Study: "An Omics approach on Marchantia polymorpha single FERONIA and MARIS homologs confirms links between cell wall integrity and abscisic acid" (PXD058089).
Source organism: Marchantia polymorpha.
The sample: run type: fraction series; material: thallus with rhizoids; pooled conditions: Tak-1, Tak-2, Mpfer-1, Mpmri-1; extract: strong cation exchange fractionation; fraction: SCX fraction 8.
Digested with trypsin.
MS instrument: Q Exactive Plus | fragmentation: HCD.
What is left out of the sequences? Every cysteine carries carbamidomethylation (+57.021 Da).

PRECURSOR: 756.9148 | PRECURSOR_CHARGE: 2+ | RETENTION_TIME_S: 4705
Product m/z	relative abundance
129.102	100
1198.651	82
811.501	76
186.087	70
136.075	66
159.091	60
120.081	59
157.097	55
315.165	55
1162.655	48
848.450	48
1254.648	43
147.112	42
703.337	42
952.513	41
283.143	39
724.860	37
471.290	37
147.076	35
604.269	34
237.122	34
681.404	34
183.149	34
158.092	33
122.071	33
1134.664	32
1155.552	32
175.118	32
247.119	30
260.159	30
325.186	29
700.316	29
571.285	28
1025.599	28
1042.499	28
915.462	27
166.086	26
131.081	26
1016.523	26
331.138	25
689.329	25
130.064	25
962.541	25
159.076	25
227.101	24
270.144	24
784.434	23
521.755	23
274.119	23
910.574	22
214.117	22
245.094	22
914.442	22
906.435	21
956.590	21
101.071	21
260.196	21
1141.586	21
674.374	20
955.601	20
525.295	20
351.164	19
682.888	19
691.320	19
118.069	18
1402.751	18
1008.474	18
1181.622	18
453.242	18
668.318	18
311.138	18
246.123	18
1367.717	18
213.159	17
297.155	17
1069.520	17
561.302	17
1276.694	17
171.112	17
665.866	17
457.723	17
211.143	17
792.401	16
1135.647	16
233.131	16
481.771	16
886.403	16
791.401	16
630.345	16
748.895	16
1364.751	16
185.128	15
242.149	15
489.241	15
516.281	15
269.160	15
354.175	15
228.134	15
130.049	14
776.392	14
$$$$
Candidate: GVGTPLRPSSPINAF
Match probability: 0.99
Other possibilities: none close
Monoisotopic mass: 1511.8096 Da
Cleavages seen: 9 of 14
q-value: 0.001
Protein: Glucan endo-1,3-beta-D-glucosidase (AXG93_1772s1050, A0A176WIF0)
Protein positions: 316-330
Organism: Marchantia polymorpha
Precursor neutral mass: 1511.815 Da
Order not shown by the fragments: G1-V2, P5-L6, P8-S10, P11-I12
Marked peaks: 166.086 y1 | 237.122 y2 | 351.164 y3 | 561.302 y5 | 1198.651 y11 | 157.097 b2 | 214.117 b3 | 315.165 b4 | 525.295 b6 | 681.404 b7 | 952.513 b10 | 1162.655 b12 | 1276.694 b13 | 674.374 b14++ | 1181.622 y11-NH3 | 297.155 b4-H2O | 848.450 b9-NH3 | 516.281 b11-H2O++ | 630.345 b13-NH3++ | 665.866 b14-NH3++ | 129.102 a2 | 1134.664 a12 | 325.186 internal PIN | 120.081 Imm-F